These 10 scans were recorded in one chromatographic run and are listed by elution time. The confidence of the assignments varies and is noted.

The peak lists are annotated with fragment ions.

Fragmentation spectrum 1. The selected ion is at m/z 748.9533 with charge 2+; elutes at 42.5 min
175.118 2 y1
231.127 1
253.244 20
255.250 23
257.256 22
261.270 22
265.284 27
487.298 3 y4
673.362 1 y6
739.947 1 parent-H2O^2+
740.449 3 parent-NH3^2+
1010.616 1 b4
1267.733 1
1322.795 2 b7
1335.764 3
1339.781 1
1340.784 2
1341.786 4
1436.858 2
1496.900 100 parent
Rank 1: [TMTpro]-SK[TMTpro]GEQIAR - probable, 90%
Modified residues: a TMTpro tag on the N-terminus and a TMTpro tag on K2
Precursor error: -3.2 ppm
Matched intensity: 47%
From protein: small monomeric GTPase (Rab10, A0A8C2MKJ3)
Species: Cricetulus griseus

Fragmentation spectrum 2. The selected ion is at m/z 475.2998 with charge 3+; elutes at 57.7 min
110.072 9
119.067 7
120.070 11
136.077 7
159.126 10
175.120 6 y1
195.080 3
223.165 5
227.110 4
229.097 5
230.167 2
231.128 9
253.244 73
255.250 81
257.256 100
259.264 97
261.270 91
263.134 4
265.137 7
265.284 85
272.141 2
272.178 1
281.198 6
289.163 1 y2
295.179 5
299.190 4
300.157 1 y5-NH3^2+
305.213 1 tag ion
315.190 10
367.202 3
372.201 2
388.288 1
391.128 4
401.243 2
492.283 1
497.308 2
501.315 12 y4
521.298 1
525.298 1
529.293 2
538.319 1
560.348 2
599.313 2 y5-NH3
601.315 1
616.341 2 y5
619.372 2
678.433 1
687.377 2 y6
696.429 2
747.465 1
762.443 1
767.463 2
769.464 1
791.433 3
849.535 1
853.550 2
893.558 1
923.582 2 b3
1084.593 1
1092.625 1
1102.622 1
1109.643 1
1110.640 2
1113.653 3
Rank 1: [TMTpro]-K[TMTpro]ADLVNR - probable, 90%
Modified residues: a TMTpro tag on the N-terminus and a TMTpro tag on K1
Precursor error: -2.0 ppm
Matched intensity: 4%

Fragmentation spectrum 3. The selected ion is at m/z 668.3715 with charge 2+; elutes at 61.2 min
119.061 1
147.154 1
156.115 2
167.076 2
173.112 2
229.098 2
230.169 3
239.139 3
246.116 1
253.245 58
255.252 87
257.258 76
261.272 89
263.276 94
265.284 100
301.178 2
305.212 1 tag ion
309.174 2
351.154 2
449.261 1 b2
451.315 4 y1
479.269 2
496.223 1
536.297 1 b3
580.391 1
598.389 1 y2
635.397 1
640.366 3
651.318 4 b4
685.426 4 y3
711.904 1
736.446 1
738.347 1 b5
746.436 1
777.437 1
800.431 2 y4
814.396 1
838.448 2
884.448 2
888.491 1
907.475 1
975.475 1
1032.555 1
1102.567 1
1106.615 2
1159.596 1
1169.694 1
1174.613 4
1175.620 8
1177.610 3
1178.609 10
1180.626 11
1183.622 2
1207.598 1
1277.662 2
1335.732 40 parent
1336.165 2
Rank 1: [TMTpro]-GSSDSFK[TMTpro] - probable, 90%
Modified residues: a TMTpro tag on the N-terminus and a TMTpro tag on K7
Precursor error: -3.2 ppm
Matched intensity: 9%

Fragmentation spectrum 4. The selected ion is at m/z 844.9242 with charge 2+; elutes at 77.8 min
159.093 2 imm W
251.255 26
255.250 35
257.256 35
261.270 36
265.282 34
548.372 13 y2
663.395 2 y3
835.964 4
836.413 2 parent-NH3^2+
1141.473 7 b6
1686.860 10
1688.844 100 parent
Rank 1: [TMTpro]-TC[Carbamidomethyl]C[Carbamidomethyl]NWDPK[TMTpro] - probable, 90%
Modified residues: a TMTpro tag on the N-terminus, carbamidomethylation on C2, carbamidomethylation on C3 and a TMTpro tag on K8
Precursor error: +1.8 ppm
Matched intensity: 41%

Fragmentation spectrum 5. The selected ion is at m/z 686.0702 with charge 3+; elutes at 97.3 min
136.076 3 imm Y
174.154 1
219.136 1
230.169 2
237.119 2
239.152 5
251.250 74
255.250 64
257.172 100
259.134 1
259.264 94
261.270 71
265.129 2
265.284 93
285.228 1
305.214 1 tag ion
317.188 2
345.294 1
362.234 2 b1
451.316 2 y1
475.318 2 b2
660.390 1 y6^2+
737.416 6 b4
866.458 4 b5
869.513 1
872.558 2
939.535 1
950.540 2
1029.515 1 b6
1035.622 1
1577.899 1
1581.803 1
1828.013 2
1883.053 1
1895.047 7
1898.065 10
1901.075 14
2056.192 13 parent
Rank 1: [TMTpro]-GLFDEYGSK[TMTpro]K[TMTpro] - probable, 90%
Modified residues: a TMTpro tag on the N-terminus, a TMTpro tag on K9 and a TMTpro tag on K10
Precursor error: +3.2 ppm
Matched intensity: 6%
From protein: Endoplasmin (Hsp90b1, G3HQM6)
Species: Cricetulus griseus

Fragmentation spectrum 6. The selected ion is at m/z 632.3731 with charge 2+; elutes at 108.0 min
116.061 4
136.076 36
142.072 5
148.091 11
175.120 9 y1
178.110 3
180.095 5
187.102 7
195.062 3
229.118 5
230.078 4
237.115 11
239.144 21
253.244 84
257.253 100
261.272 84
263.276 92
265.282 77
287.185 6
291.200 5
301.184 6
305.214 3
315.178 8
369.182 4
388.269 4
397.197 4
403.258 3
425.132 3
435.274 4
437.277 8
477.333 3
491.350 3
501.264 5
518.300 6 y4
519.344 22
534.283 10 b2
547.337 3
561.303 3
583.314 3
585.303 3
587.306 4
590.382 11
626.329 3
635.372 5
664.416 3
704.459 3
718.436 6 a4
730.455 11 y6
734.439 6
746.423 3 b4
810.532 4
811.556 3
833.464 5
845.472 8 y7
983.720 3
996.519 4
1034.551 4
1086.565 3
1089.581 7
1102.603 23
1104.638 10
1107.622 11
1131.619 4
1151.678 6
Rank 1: [TMTpro]-NDVIPFVR - probable, 90%
Modified residues: a TMTpro tag on the N-terminus
Precursor error: +0.7 ppm
Matched intensity: 6%
From protein: Kinetochore-associated protein 1 isoform X4 (LOC100766053, A0A9J7FYE9)
Species: Cricetulus griseus

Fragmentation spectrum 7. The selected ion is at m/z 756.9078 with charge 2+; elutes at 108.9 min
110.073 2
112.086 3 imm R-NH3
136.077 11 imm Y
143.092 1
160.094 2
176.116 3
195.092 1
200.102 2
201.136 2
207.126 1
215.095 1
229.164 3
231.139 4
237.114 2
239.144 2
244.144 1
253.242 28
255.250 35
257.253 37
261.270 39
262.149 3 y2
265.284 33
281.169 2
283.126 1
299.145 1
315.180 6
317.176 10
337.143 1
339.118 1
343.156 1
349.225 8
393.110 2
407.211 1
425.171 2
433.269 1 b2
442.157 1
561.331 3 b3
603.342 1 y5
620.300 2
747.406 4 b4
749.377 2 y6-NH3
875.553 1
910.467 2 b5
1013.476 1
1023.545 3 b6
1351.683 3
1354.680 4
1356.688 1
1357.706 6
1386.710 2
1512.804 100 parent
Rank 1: [TMTpro]-GAQWYLIDSR - probable, 90%
Modified residues: a TMTpro tag on the N-terminus
Precursor error: -3.1 ppm
Matched intensity: 34%

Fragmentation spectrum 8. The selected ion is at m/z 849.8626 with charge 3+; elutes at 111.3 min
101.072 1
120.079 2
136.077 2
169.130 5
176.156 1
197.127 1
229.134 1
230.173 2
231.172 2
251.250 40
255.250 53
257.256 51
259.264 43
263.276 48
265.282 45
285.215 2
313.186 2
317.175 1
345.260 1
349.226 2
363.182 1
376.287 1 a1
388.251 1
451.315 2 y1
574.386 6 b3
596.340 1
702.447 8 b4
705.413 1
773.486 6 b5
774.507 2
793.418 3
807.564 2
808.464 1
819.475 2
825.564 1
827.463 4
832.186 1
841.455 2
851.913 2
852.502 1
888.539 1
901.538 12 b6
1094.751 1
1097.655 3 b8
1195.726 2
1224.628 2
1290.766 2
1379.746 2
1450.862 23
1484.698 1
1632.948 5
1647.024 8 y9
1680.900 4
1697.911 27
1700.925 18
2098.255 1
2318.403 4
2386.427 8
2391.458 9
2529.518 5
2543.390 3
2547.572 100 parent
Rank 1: [TMTpro]-VGLQAQPVPEEIVK[TMTpro]K[TMTpro] - probable, 90%
Modified residues: a TMTpro tag on the N-terminus, a TMTpro tag on K14 and a TMTpro tag on K15
Precursor error: +1.7 ppm
Matched intensity: 24%

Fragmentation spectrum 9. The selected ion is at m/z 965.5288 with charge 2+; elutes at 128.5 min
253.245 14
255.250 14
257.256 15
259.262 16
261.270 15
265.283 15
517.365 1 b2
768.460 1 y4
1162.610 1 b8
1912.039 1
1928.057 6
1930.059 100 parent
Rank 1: [TMTpro]-LVC[Carbamidomethyl]ADIADVSMK[TMTpro] - possible, 60%; other - possible, 40%

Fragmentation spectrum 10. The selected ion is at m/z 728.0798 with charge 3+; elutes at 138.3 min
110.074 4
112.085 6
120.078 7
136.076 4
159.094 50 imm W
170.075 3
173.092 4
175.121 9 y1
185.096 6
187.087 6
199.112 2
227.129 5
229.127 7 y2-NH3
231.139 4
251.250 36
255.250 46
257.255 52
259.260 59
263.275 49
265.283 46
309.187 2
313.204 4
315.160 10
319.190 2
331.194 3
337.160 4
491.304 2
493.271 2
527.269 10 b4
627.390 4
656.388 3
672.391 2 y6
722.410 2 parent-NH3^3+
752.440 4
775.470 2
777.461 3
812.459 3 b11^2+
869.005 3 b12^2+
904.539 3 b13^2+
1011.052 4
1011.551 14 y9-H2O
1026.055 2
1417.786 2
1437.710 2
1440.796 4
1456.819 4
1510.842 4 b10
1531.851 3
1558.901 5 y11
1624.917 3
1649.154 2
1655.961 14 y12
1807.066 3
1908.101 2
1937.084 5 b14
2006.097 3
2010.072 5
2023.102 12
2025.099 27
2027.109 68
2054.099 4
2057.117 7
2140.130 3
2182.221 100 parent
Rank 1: [Acetyl]-AAWRPPK[TMTpro]VEELLAEAR - confident, 99%
Modified residues: acetylation on the N-terminus and a TMTpro tag on K7
Precursor error: -2.5 ppm
Matched intensity: 30%
From protein: Galactokinase (Galk1, A0A3L7HBS5)
Species: Cricetulus griseus

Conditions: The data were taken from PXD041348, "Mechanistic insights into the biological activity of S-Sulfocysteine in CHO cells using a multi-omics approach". The sample was taken from Cricetulus griseus. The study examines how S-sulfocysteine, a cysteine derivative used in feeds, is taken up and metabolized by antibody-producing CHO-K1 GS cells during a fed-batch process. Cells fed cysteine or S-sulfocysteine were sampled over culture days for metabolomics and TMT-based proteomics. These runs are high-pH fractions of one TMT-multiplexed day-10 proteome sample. Conditions of this sample: run type: fraction series; strain: CHO-K1 GS; material: cells; extract: tryptic peptides, high pH reversed-phase fraction; fraction: fraction 3. Proteolysis was carried out with trypsin. Recorded on timsTOF Pro.